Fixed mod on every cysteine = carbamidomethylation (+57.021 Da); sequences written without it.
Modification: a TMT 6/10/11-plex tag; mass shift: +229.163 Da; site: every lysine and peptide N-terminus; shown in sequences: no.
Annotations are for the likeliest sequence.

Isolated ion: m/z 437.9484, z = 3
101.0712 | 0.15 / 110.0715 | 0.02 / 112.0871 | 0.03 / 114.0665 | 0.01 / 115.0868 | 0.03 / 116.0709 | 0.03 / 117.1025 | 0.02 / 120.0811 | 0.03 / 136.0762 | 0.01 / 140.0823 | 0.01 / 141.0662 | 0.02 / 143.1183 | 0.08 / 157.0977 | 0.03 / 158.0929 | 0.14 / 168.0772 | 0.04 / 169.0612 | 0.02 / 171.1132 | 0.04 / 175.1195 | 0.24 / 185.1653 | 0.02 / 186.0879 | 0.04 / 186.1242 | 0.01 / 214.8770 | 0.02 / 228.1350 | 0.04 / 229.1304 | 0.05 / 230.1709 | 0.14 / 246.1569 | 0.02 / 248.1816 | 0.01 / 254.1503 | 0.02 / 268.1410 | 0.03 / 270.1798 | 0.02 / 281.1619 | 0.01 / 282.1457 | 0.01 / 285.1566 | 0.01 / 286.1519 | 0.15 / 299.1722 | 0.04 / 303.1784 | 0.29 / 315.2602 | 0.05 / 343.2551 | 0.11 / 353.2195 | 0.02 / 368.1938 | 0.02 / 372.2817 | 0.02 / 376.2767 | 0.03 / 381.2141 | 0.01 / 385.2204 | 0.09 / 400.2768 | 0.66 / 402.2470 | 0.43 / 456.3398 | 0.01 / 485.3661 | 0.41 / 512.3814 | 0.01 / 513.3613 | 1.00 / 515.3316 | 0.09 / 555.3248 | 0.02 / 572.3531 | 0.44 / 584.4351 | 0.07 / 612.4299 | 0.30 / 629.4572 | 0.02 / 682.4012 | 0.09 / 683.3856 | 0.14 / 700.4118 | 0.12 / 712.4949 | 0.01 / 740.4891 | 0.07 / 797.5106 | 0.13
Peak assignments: 101.0712 imm(Q), 112.0871 imm(R-17), 143.1183 GI-28 internal, 157.0977 VG internal, 158.0929 y1-17, 171.1132 GI internal, 175.1195 y1, 186.0879 QG internal, 228.1350 VQ internal, 229.1304 y2-17, 230.1709 whole tag, 246.1569 y2, 270.1798 GIV internal, 285.1566 VQG internal, 286.1519 y3-17, 299.1722 QGI internal, 303.1784 y3, 315.2602 a1, 343.2551 b1, 372.2817 a2, 385.2204 y4-17, 400.2768 b2, 402.2470 y4, 485.3661 a3, 513.3613 b3, 515.3316 y5, 555.3248 y6-17, 572.3531 y6, 584.4351 a4, 612.4299 b4, 683.3856 y7-17, 700.4118 y7, 712.4949 a5, 740.4891 b5, 797.5106 b6
Rank 1: LGIVQGIVGAR
Match confidence: almost certain
Next best: n/a
Modified residues: only the fixed ones; Precursor error: -0.3 ppm; Share of listed intensity explained: 91%; Cleavages seen: 10 of 10; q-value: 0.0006; Taxon: Homo sapiens; Observed mass: 1310.823 Da; Order not fixed by the main ion series: none

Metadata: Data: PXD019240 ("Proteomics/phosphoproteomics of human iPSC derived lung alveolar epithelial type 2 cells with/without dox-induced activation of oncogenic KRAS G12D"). Species: Homo sapiens. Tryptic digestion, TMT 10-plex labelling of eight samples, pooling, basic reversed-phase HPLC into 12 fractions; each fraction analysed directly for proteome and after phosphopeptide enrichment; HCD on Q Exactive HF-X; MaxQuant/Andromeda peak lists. Recorded for this sample: strain: iPSC line with NKX2-1 GFP and SFTPC tdTomato reporters; material: iPSC-derived alveolar epithelial type 2 cells; genotype: doxycycline-inducible KRAS G12D in AAVS1; extract: whole proteome; tmt mix: doxycycline vs vehicle. The digestion used trypsin. MS used: Q Exactive HF-X. Multiply charged fragments may be listed at their singly charged m/z, since the data were charge-deconvoluted.